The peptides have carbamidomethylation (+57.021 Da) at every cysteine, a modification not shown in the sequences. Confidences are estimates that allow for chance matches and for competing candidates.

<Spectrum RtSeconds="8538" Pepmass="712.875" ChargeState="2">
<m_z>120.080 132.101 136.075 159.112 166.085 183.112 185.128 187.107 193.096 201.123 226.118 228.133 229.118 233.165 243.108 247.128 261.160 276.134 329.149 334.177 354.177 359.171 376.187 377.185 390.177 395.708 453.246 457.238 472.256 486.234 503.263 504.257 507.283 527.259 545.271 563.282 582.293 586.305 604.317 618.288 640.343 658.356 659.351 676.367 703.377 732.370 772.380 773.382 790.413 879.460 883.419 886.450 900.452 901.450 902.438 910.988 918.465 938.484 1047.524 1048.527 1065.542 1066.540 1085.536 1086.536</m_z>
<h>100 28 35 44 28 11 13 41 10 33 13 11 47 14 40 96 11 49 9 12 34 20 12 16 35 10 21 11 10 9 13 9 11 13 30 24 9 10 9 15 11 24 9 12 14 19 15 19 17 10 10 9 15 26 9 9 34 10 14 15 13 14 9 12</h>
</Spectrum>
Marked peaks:
imm(F)	120.080
y1	132.101
a2	159.112
b2	187.107
int IN	228.133
y2-H2O	229.118
int FL-CO	233.165
int NQ	243.108
y2	247.128
int FL	261.160
int FQ	276.134
b3	334.177
int FQT-H2O	359.171
int FLD	376.187
int FQT	377.185
int NQF	390.177
int QTIN	457.238
int INQF	503.263
y4	507.283
b5-H2O	545.271
b5	563.282
b6-H2O	658.356
b6-NH3	659.351
b6	676.367
y6-NH3	732.370
b7-NH3	773.382
b7	790.413
b8-H2O	900.452
b8-NH3	901.450
b8	918.465
b9-H2O	1047.524
b9-NH3	1048.527
b9	1065.542
b9 M+1	1066.540
Leading candidate: SVFQTINQFLDL
Conf.: confident
Theoretical neutral mass: 1423.7347 Da | Share of listed intensity explained: 68% | Bond coverage: 9 of 11 | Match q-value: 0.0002 | Species: Homo sapiens | Observed mass: 1423.735 Da | Stretches of unproven order: S1-V2, Q4-T5

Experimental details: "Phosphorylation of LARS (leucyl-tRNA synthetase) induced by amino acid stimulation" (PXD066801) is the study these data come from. The biological source of the sample is Homo sapiens. Experimental condition: strain: HEK293T; material: cells; genotype: overexpression of FLAG-tagged LARS; extract: anti-FLAG affinity purification, in-gel digest of LARS band. The proteins were cleaved with trypsin. Spectra were acquired on Orbitrap Eclipse.